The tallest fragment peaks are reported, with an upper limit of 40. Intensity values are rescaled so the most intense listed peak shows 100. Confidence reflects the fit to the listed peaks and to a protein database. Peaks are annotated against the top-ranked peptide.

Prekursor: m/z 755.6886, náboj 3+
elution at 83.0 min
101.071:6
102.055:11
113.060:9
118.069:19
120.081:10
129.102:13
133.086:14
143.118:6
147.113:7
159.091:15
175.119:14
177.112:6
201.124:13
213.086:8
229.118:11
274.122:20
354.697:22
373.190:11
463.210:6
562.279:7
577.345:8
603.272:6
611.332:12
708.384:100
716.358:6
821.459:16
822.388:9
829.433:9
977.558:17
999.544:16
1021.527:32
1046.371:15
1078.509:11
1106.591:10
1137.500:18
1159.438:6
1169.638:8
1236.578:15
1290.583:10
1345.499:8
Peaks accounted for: 102.06: imm(E), 129.10: y1-H2O, 147.11: y1, 159.09: imm(W), 354.70: y6++, 463.21: int. PPMH, 562.28: int. PPMHV, 611.33: y5, 708.38: y6, 821.46: y7, 977.56: y9, 1046.37: b10, 1106.59: y10, 1159.44: b11, 1345.50: b13
Match: WGDAADEDEGIEGVLPPMHVK, probability 90%
Precursor error: +0.9 ppm
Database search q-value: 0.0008
From protein: Eukaryotic translation initiation factor 3 subunit G (AXG93_2789s1210, A0A176W9G2)
Organism: Marchantia polymorpha
Residues the ladder does not order: W1-G10, P17-V20

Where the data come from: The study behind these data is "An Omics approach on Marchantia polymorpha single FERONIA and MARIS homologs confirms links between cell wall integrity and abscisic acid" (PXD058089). Taxonomy: Marchantia polymorpha. The sample: run type: fraction series; material: thallus with rhizoids; pooled conditions: Tak-1, Tak-2, Mpfer-1, Mpmri-1; extract: strong cation exchange fractionation; fraction: SCX fraction 6. Peptides were produced with trypsin as the protease. Peptides were fragmented with HCD and the spectra were recorded on Q Exactive Plus.